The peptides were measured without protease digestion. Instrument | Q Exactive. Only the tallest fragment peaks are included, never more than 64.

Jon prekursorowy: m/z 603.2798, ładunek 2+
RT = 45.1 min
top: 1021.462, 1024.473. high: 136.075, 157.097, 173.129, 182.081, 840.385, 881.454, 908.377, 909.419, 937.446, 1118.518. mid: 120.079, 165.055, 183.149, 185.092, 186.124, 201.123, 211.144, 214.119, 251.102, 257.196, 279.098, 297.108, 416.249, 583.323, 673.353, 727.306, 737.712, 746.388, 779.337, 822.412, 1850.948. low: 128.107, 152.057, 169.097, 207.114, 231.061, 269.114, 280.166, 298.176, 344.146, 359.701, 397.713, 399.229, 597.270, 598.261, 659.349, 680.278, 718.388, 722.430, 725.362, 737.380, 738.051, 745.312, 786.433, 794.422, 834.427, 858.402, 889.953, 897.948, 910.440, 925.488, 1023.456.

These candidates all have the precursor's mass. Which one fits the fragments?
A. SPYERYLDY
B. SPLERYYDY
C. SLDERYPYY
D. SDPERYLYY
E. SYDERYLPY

Candidate B. Count of matched b and y ions: 7 for A, 11 for B, 4 for C, 3 for D and 4 for E.

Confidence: 99%
Peak annotations: 136.075 [immonium Y], 157.097 [a2], 182.081 [y1], 183.149 [internal PL-28], 185.092 [b2], 211.144 [internal PL], 279.098 [y2-18], 280.166 [b3-18], 297.108 [y2], 298.176 [b3], 583.323 [b5], 598.261 [internal RYYD], 659.349 [internal PLERY], 718.388 [a6], 746.388 [b6], 779.337 [y5], 822.412 [internal PLERYY], 908.377 [y6], 1021.462 [y7], 1024.473 [b8], 1118.518 [y8]